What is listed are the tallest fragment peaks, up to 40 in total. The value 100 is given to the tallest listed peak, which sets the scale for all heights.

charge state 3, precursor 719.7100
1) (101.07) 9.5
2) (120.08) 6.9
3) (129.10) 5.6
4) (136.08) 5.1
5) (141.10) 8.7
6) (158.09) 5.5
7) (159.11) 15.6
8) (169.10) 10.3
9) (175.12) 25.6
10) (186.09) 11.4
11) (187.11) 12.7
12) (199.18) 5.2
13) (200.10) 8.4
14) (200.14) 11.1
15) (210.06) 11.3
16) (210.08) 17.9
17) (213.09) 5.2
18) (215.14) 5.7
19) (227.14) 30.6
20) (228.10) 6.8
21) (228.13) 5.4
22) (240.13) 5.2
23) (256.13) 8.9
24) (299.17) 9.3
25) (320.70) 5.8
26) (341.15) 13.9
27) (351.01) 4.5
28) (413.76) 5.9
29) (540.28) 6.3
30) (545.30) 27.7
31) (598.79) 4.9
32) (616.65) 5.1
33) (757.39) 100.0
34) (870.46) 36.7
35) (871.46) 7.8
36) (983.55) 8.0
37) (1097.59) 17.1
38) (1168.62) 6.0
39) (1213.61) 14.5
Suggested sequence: VSSASSGTAQLANILPDQIER
Reliability: 90%
Mods: none
Formula: C90H153N27O34
Precursor mass error: +0.4 ppm
Intensity explained: 68%
Bonds covered: 8 of 20
Identified fragments:
1) (101.07) 9.5 immonium Q
2) (120.08) 6.9 unassigned
3) (129.10) 5.6 unassigned
4) (136.08) 5.1 unassigned
5) (141.10) 8.7 unassigned
6) (158.09) 5.5 y(1)-NH3
7) (159.11) 15.6 a(2)
8) (169.10) 10.3 b(2)-H2O
9) (175.12) 25.6 y(1)
10) (186.09) 11.4 internal AN
11) (187.11) 12.7 b(2)
12) (199.18) 5.2 unassigned
13) (200.10) 8.4 internal AQ
14) (200.14) 11.1 internal NI-CO
15) (210.06) 11.3 unassigned
16) (210.08) 17.9 unassigned
17) (213.09) 5.2 internal PD
18) (215.14) 5.7 unassigned
19) (227.14) 30.6 unassigned
20) (228.10) 6.8 unassigned
21) (228.13) 5.4 internal NI
22) (240.13) 5.2 unassigned
23) (256.13) 8.9 b(3)-H2O
24) (299.17) 9.3 internal LAN
25) (320.70) 5.8 unassigned
26) (341.15) 13.9 internal PDQ
27) (351.01) 4.5 unassigned
28) (413.76) 5.9 unassigned
29) (540.28) 6.3 unassigned
30) (545.30) 27.7 y(4)
31) (598.79) 4.9 unassigned
32) (616.65) 5.1 unassigned
33) (757.39) 100.0 y(6)
34) (870.46) 36.7 y(7)
35) (871.46) 7.8 unassigned
36) (983.55) 8.0 y(8)
37) (1097.59) 17.1 y(9)
38) (1168.62) 6.0 y(10)
39) (1213.61) 14.5 unassigned

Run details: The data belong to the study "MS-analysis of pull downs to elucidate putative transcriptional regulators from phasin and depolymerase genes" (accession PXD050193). Sample species: Cupriavidus necator H16. Sample details: strain: Re2058/pCB113 (derived from H16); material: promoter pull-down eluate from crude protein extract; medium: mineral salts medium with canola oil and urea; treatment: promoter DNA pull-down. Proteolysis: trypsin. Mass spectrometer used: Q Exactive HF. These are deconvoluted peaks, so an ion of higher charge, the precursor included, can appear at its 1+ m/z.